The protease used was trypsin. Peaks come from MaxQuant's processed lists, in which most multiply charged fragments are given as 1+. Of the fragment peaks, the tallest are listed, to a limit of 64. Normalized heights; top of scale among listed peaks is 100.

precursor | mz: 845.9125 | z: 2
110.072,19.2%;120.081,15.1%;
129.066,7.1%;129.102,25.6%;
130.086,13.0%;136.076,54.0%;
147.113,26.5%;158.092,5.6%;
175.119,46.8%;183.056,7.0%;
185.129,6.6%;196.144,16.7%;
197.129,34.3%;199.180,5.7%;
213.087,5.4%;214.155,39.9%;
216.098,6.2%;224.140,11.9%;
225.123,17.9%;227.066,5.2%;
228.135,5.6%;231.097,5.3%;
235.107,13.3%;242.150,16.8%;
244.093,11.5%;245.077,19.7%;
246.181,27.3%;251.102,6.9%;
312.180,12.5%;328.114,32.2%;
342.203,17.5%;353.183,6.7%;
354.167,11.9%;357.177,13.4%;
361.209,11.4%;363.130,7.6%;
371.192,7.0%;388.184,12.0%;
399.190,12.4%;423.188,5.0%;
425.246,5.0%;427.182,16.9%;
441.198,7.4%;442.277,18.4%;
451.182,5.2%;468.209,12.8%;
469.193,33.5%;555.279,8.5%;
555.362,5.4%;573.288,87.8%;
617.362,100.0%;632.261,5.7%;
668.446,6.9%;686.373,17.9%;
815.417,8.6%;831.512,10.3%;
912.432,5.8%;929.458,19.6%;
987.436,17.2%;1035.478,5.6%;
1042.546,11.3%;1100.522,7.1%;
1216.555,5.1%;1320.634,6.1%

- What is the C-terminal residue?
  K, lysine.

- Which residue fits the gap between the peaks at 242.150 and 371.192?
  A gap of 129.042 fits glutamate (E), residue mass 129.043.

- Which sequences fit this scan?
  QLEDYLNELPDDVK (confidence 0.99)

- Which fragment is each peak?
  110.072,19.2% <?>;120.081,15.1% <?>;
129.066,7.1% <?>;129.102,25.6% <y1-H2O>;
130.086,13.0% <y1-NH3>;136.076,54.0% <immonium Y>;
147.113,26.5% <y1>;158.092,5.6% <?>;
175.119,46.8% <?>;183.056,7.0% <?>;
185.129,6.6% <?>;196.144,16.7% <?>;
197.129,34.3% <?>;199.180,5.7% <?>;
213.087,5.4% <int. PD>;214.155,39.9% <a2>;
216.098,6.2% <int. NE-CO>;224.140,11.9% <b2-H2O>;
225.123,17.9% <b2-NH3>;227.066,5.2% <int. ED-H2O>;
228.135,5.6% <int. LN>;231.097,5.3% <?>;
235.107,13.3% <?>;242.150,16.8% <b2>;
244.093,11.5% <int. NE>;245.077,19.7% <int. ED>;
246.181,27.3% <y2>;251.102,6.9% <?>;
312.180,12.5% <?>;328.114,32.2% <int. PDD>;
342.203,17.5% <?>;353.183,6.7% <b3-H2O>;
354.167,11.9% <b3-NH3>;357.177,13.4% <int. LNE>;
361.209,11.4% <y3>;363.130,7.6% <?>;
371.192,7.0% <b3>;388.184,12.0% <?>;
399.190,12.4% <?>;423.188,5.0% <?>;
425.246,5.0% <?>;427.182,16.9% <int. PDDV>;
441.198,7.4% <int. LPDD>;442.277,18.4% <?>;
451.182,5.2% <?>;468.209,12.8% <b4-H2O>;
469.193,33.5% <b4-NH3>;555.279,8.5% <y5-H2O>;
555.362,5.4% <?>;573.288,87.8% <y5>;
617.362,100.0% <?>;632.261,5.7% <b5-NH3>;
668.446,6.9% <?>;686.373,17.9% <y6>;
815.417,8.6% <y7>;831.512,10.3% <?>;
912.432,5.8% <y8-NH3>;929.458,19.6% <y8>;
987.436,17.2% <b8-H2O>;1035.478,5.6% <?>;
1042.546,11.3% <y9>;1100.522,7.1% <b9-H2O>;
1216.555,5.1% <?>;1320.634,6.1% <y11>

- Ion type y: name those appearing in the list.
  y1, y2, y3, y5, y6, y7, y8, y9 and y11.

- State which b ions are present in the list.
  b2 and b3.